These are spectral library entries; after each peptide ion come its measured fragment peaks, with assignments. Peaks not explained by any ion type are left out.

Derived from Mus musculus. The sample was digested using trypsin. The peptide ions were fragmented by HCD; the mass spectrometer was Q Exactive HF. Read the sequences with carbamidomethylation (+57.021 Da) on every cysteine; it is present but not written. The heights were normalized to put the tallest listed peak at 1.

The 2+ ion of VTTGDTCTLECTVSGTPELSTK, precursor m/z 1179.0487
{1622.774, 0.26} (y15)
{1521.734, 0.31} (y14)
{1408.660, 0.47} (y13)
{1279.613, 0.58} (y12)
{1119.592, 0.18} (y11)
{1060.446, 0.09} (b10-H2O)
{1018.538, 0.31} (y10)
{919.472, 0.67} (y9)
{832.440, 0.14} (y8)
{717.278, 0.09} (b7-H2O)
{674.373, 1.00} (y6)
{575.262, 0.10} (b6)
{448.277, 0.09} (y4)
{375.150, 0.10} (internal TTGD)
{335.191, 0.22} (y3)
{274.102, 0.11} (internal TGD)
Confidence: high

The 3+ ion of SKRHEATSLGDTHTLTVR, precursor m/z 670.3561
{1182.593, 0.74} (b11)
{1112.599, 0.15} (y10)
{1067.564, 0.16} (b10)
{1010.529, 0.13} (b9)
{999.529, 0.86} (y9)
{925.461, 0.30} (y8-NH3)
{879.437, 0.19} (b8-H2O)
{827.467, 0.34} (y7)
{726.420, 0.49} (y6)
{664.683, 0.49} (parent-NH3+++)
{664.360, 0.55} (parent-H2O+++)
{642.324, 0.21} (b12++)
{638.338, 0.15} (b5)
{620.314, 0.14} (b5-H2O)
{591.796, 0.23} (b11++)
{589.366, 1.00} (y5)
{534.284, 0.17} (b10++)
{525.272, 0.15} (b10-H2O++)
{506.271, 0.14} (b9++ iso1)
{505.770, 0.11} (b9++)
{500.262, 0.21} (y9++)
{492.274, 0.20} (b4-NH3)
{488.322, 0.28} (y4)
{449.230, 0.27} (b8++)
{414.241, 0.32} (y7++)
{405.719, 0.19} (b7++)
{405.234, 0.13} (y7-H2O++)
{375.234, 0.19} (y3)
{363.716, 0.22} (y6++)
{354.711, 0.23} (y6-H2O++)
{239.114, 0.22} (internal TH)
{216.135, 0.43} (b2)
{215.140, 0.16} (internal TL)
{201.124, 0.23} (internal SL)
{175.119, 0.32} (y1)
{173.128, 0.35} (internal SL-CO)
Confidence: high

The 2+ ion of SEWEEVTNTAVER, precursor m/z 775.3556
{1333.626, 0.12} (y11)
{1147.554, 0.53} (y10)
{1129.544, 0.09} (y10-H2O)
{1018.513, 0.75} (y9)
{1000.497, 0.09} (y9-H2O)
{889.474, 0.61} (y8)
{790.403, 1.00} (y7)
{772.388, 0.07} (y7-H2O)
{689.355, 0.30} (y6)
{661.246, 0.09} (b5)
{643.227, 0.06} (b5-H2O)
{575.317, 0.13} (y5)
{532.200, 0.12} (b4)
{514.193, 0.07} (b4-H2O)
{474.264, 0.12} (y4)
{445.238, 0.06} (y8++)
{445.169, 0.19} (internal EWE)
{403.229, 0.10} (y3)
{403.160, 0.19} (b3)
{316.128, 0.32} (internal EW)
{304.161, 0.11} (y2)
{298.116, 0.06} (internal EW-H2O)
{288.134, 0.09} (internal EW-CO)
{217.081, 0.18} (b2)
{216.099, 0.12} (internal TN)
{189.086, 0.14} (a2)
{175.118, 0.20} (y1)
{159.091, 0.92} (Imm-W)
Confidence: fairly high

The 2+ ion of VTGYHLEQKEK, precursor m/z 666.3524
{1185.585, 0.20} (b10)
{1131.577, 0.29} (y9)
{928.456, 0.20} (b8)
{911.491, 0.96} (y7)
{800.401, 0.26} (b7)
{774.433, 0.82} (y6)
{671.350, 0.30} (b6)
{661.350, 0.48} (y5)
{657.346, 0.44} (parent-H2O++)
{643.345, 0.18} (y5-H2O)
{616.817, 0.94} (y10++)
{608.311, 0.17} (y10-NH3++)
{593.299, 0.24} (b10++)
{566.291, 0.66} (y9++)
{558.267, 0.42} (b5)
{537.776, 0.25} (y8++)
{532.312, 0.29} (y4)
{530.274, 0.24} (a5)
{515.291, 0.19} (y4-NH3)
{459.197, 0.16} (internal TGYH)
{456.250, 0.33} (y7++)
{404.253, 0.19} (y3)
{276.156, 0.34} (y2)
{258.145, 0.63} (b3)
{251.148, 0.17} (internal HL)
{240.134, 0.60} (b3-H2O)
{201.124, 0.37} (b2)
{173.128, 0.51} (a2)
{147.112, 0.56} (y1)
{136.075, 0.23} (Imm-Y)
{130.086, 0.39} (y1-NH3)
{129.102, 1.00} (y1-H2O)
{110.072, 0.24} (Imm-H)
Confidence: high